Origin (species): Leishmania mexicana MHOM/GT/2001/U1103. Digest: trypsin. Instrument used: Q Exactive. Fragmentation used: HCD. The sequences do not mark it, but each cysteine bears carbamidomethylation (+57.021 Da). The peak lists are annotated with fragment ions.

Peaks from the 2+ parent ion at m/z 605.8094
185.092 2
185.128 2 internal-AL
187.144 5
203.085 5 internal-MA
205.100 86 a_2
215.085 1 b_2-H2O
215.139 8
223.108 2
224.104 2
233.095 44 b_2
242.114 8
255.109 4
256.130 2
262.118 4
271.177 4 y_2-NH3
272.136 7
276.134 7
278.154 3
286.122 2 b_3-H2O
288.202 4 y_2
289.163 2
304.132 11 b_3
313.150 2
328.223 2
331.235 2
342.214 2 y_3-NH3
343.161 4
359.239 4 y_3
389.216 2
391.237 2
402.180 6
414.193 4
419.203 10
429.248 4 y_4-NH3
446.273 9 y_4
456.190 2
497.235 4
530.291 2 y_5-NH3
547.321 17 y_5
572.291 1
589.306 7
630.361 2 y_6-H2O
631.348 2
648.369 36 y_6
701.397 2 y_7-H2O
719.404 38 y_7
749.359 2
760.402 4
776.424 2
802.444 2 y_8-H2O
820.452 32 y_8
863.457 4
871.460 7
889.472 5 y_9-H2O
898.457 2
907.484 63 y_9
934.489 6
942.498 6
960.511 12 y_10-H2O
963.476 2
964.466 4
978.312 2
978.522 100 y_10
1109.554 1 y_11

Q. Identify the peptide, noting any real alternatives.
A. TMASTATTSALR
Probability: 0.99
Alternatives: none

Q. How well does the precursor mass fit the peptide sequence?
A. The calculated m/z comes out at 605.8084, for an error of +1.6 ppm.

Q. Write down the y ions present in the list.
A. y2, y3, y4, y5, y6, y7, y8, y9, y10 and y11.

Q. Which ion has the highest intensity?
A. Identity of m/z 978.522: y_10 - the last 10 residues (ASTATTSALR), charge 1+.

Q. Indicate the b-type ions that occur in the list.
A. b2 and b3.